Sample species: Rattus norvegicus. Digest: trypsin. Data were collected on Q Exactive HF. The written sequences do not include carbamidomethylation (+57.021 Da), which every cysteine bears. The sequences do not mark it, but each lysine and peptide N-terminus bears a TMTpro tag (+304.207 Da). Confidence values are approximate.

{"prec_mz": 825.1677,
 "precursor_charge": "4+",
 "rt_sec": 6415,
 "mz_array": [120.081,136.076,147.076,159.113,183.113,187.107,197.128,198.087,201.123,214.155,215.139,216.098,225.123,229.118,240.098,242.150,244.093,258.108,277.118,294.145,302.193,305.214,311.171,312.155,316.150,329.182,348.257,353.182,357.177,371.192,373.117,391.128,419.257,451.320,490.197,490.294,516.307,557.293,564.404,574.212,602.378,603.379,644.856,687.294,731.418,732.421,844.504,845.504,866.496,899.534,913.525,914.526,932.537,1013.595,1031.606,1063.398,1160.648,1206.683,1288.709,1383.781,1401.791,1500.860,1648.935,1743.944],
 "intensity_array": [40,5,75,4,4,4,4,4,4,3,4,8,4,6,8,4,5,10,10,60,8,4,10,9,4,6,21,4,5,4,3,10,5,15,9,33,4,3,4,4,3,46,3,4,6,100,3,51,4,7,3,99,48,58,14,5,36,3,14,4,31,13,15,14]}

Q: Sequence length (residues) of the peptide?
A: Length: 26 residues.

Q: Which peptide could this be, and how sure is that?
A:
- NAIELSVEQLVNEM(ox)VSEDNQINTLFQ (near certain)

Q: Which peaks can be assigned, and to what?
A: 147.08 (y1); 294.15 (y2); 419.26 (b1); 490.29 (b2); 603.38 (b3); 732.42 (b4); 845.50 (b5); 932.54 (b6); 1031.61 (b7); 1160.65 (b8); 1288.71 (b9); 1401.79 (b10); 1500.86 (b11); 1743.94 (b13); 277.12 (y2-NH3); 914.53 (b6-H2O); 1013.60 (b7-H2O); 1383.78 (b10-H2O); 159.11 (int. SV-CO); 183.11 (int. LS-H2O); 187.11 (int. SV); 197.13 (int. TL-H2O); 198.09 (int. NT-H2O); 201.12 (int. LS); 214.16 (int. QL-CO); 215.14 (int. TL); 216.10 (int. NT); 229.12 (int. VE); 240.10 (int. EQ-H2O); 242.15 (int. QL); 244.09 (int. NE); 258.11 (int. EQ); 311.17 (int. INT-H2O); 316.15 (int. SVE); 329.18 (int. INT); 353.18 (int. EQL-H2O); 357.18 (int. VEQ); 371.19 (int. EQL); 373.12 (int. NEM(ox)-H2O); 391.13 (int. NEM(ox)); 490.20 (int. VNEM(ox)); 120.08 (Imm-F); 305.21 (whole tag)

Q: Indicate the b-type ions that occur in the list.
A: b1, b2, b3, b4, b5, b6, b7, b8, b9, b10, b11 and b13.

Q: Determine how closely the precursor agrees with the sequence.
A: Calc. m/z 825.1674, error +0.3 ppm.

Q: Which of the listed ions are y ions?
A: y1 and y2.